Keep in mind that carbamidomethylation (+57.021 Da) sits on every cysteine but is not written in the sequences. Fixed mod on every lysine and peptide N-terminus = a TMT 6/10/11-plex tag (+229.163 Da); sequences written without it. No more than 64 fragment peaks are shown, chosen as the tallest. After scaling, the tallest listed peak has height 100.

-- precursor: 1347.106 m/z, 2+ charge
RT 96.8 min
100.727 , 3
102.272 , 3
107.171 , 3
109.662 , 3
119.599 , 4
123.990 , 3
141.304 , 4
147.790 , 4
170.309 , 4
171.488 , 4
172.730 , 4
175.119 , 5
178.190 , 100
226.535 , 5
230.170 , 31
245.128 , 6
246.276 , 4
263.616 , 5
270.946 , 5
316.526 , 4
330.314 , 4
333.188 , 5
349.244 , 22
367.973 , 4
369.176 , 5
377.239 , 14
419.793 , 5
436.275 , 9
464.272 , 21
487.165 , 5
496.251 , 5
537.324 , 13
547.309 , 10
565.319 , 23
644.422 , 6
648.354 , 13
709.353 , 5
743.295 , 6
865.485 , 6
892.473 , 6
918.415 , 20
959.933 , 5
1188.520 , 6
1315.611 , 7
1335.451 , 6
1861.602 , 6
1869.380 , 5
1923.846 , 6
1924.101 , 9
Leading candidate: FSTM[+15.9949]PFLYCNPGDVCYYASR
Confidence in the match: 90%
Mods: oxidation on M4 | Elemental formula: C118[13C]4H174N27[15N]O35S3 | Theoretical neutral mass: 2692.1963 Da | Matched intensity: 46% | Bond coverage: 7 of 19 | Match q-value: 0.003 | Protein match: Collagen alpha-2(IV) chain (COL4A2, P08572) | Measured neutral mass: 2692.197 Da | Order not shown by the fragments: M4-D13, V14-Y16, A18-S19
Labelled peaks: 175.119 is y1; 230.170 is tag ion; 245.128 is y2-NH3; 333.188 is y3; 349.244 is a1; 369.176 is internal PGDV; 377.239 is b1; 436.275 is a2; 464.272 is b2; 487.165 is internal CYY; 496.251 is y4; 537.324 is a3; 547.309 is b3-H2O; 565.319 is b3; 648.354 is b4-CH4SO; 892.473 is b6-CH4SO; 918.415 is y7

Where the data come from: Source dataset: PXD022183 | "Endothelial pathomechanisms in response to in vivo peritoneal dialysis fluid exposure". The sample is from Homo sapiens. The proteins were cleaved with trypsin. Mass spectrometer Q Exactive, fragmentation HCD.